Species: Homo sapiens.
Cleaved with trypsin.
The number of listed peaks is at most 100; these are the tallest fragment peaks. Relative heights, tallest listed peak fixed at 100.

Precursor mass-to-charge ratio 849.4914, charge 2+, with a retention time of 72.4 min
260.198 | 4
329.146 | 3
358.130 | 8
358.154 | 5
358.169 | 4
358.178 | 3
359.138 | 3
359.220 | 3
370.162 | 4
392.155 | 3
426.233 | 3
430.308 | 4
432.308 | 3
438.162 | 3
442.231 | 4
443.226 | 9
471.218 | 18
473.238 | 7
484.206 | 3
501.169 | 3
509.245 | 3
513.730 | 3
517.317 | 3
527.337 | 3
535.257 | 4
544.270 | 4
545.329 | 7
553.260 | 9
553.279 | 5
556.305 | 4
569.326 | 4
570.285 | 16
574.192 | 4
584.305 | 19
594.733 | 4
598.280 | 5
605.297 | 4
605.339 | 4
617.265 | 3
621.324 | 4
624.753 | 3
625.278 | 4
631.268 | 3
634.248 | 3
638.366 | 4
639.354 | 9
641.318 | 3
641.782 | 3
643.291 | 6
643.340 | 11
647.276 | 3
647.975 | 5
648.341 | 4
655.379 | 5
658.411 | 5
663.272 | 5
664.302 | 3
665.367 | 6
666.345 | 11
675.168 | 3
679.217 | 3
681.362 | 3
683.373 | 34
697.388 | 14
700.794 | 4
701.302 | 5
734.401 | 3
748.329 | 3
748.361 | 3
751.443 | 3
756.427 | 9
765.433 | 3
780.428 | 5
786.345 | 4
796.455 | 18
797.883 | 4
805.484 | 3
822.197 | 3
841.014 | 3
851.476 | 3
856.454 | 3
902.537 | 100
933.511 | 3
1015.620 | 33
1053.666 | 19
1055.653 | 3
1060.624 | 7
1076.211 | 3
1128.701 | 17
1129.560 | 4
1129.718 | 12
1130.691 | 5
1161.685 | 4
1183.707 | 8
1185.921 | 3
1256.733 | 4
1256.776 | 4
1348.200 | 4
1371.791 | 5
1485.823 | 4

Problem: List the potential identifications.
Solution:
* LVNDQLIPFIDAVLK (99%)

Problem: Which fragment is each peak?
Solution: 902.537 is y8, 683.373 is b6, 1015.620 is y9, 796.455 is b7, 471.218 is int. NDQL, 1128.701 is y10, 570.285 is b5, 666.345 is b6-NH3, 553.260 is b5-NH3, 545.329 is y5, 473.238 is int. PFID, 665.367 is b6-H2O, 655.379 is a6, 658.411 is y6, 1371.791 is y12, 430.308 is y4, 260.198 is y2, 1485.823 is y13, 442.231 is b4, 1256.776 is y11, 805.484 is y7, 329.146 is int. VND

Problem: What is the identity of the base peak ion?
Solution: Assignment for m/z 902.537: y8, i.e. the last 8 residues (PFIDAVLK), charge 1+.

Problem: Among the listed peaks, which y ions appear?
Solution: y2, y4, y5, y6, y7, y8, y9, y10, y11, y12 and y13.